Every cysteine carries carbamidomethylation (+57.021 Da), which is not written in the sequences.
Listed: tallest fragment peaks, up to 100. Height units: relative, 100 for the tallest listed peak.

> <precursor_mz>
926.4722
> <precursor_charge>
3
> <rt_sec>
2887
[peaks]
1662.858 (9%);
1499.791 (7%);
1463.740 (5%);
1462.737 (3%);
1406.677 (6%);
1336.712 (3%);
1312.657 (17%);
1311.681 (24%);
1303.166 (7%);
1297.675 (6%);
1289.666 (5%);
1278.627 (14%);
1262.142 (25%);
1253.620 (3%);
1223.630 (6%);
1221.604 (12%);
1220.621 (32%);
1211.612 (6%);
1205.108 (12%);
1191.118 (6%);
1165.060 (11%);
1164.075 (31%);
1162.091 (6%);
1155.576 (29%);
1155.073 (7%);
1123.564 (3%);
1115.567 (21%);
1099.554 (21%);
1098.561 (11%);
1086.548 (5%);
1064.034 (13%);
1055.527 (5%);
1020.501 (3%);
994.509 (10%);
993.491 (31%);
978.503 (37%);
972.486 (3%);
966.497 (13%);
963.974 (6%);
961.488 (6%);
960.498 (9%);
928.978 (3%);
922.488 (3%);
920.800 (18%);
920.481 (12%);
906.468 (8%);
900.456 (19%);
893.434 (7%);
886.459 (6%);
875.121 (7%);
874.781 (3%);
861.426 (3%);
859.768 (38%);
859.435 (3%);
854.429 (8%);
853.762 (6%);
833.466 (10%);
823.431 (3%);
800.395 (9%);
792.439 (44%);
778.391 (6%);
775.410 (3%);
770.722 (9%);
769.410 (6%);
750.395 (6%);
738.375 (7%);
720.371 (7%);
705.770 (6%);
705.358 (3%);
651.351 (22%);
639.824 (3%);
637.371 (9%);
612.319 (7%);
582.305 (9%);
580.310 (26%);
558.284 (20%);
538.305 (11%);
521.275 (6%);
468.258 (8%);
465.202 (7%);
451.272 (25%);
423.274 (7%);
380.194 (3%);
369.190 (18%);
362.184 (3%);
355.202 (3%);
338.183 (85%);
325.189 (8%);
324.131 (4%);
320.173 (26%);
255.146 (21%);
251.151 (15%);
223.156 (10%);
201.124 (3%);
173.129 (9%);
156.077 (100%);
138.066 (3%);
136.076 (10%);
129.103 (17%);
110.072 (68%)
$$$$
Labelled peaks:
ion	m/z
y1 +H	156.077
y2 +V	255.146
y3 +N	369.190
y4 +V	468.258
y5 +N	582.305
y7 +PL	792.439
y9 +GE	978.503
y10 +H	1115.567
y10^2	558.284
y11 +Y	1278.627
y11^2	639.824
y15^2	906.468
y16^2 +D	963.974
y17^2 +L	1020.501
y18^2 +S	1064.034
y19^2 +A	1099.554
y20^2 +E	1164.075
y21^2 +L	1220.621
y22^3 +H	859.768
b2 +SL	201.124
b3 +H	338.183
b4 +L	451.272
b5 +E	580.310
b6 +A	651.351
b7 +S	738.375
b9 +LD	966.497
b11 +KE	1223.630
b11^2	612.319
b12 +L	1336.712
b13 +Y	1499.791
b13^2	750.395
b14 +Y	1662.858
b15^2 +H	900.456
b16^2 +G	928.978
b17^2 +E	993.491
b19^2 +PL	1098.561
b20^2 +N	1155.576
b21^2 +V	1205.108
b22^2 +N	1262.142
b23^2 +V	1311.681
y1-H2O	138.066
y7-NH3	775.410
y9-H2O	960.498
y9-NH3	961.488
y18-NH3^2	1055.527
y20-H2O^2	1155.073
y21-H2O^2	1211.612
b3-H2O	320.173
b7-H2O	720.371
b8-H2O	833.466
b22-NH3^2	1253.620
b23-NH3^2	1303.166
a2	173.129
a4	423.274
precursor-H2O^3	920.481
precursor-NH3^3	920.800
LH-CO internal	223.156
LH internal	251.151
HGE internal	324.131
PLN internal	325.189
HLE-H2O internal	362.184
HLE internal	380.194
PLNVN internal	538.305
PLNVNV internal	637.371
imm(H)	110.072
imm(Y)	136.076
Peptide call: SLHLEASLDKELYYHGEPLNVNVH
Reliability: secure
Modifications: none; Molecular formula: C125H189N33O39; Bonds covered: 20 of 23; Protein: Beta-arrestin-2 (ARRB2, P32121); Species: Homo sapiens; Observed mass: 2776.395 Da; Order not fixed by the main ion series: S1-L2, K10-E11, P18-L19

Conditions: Sample origin: Homo sapiens. Which fragmentation method? HCD.